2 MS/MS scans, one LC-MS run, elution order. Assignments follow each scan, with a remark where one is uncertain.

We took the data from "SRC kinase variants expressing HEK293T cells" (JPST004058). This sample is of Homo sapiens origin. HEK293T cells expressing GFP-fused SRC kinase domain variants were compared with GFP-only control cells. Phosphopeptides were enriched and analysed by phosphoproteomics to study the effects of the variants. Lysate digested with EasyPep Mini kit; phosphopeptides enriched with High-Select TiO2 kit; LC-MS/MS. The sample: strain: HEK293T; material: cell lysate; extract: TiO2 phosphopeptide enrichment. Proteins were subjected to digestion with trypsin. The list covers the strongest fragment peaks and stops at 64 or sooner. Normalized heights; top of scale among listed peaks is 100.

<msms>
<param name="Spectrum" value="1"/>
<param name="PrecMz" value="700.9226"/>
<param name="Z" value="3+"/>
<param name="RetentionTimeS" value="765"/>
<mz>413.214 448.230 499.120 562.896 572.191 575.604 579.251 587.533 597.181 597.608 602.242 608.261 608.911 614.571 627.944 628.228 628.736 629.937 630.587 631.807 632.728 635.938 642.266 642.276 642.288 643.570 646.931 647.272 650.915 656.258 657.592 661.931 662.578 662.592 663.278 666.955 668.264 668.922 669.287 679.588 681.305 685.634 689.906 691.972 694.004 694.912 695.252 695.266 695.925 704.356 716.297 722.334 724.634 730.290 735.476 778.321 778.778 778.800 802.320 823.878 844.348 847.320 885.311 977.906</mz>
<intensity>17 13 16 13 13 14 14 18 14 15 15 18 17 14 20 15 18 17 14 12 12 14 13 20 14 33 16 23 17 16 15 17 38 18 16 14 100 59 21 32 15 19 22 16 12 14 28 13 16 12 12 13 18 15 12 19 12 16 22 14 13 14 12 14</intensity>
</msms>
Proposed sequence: not identified

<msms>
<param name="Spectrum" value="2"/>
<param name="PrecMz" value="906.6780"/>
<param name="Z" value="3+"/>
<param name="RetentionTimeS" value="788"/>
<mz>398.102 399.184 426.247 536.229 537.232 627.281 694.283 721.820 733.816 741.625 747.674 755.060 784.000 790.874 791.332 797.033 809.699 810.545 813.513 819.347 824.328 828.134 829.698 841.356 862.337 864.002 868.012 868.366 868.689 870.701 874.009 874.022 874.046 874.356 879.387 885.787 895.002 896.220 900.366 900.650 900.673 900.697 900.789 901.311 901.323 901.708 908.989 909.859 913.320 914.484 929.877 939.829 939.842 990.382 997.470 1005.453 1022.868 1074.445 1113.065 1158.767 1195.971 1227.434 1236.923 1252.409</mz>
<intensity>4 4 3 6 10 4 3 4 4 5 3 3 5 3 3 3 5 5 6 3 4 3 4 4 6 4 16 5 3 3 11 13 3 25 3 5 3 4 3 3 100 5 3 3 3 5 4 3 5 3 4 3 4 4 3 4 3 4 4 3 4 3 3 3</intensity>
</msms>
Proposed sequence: ETS[Phospho]VS[Phospho]KEDTDHEEKAS[Phospho]NEDVTK - 0.25 or ET[Phospho]SVS[Phospho]KEDTDHEEKAS[Phospho]NEDVTK - 0.10 or ETS[Phospho]VS[Phospho]KEDTDHEEKASNEDVT[Phospho]K - 0.10
Same sequence; the site is what is uncertain.
Annotated peaks (top candidate): 900.673 parent-H2O+++; 874.356 parent-H3PO4+++ M+1; 874.022 parent-H3PO4+++; 398.102 b3; 733.816 y12++; 399.184 b4-H3PO4; 791.332 y13++; 694.283 b6-H3PO4; 1227.434 b20-NH3++; 1252.409 b10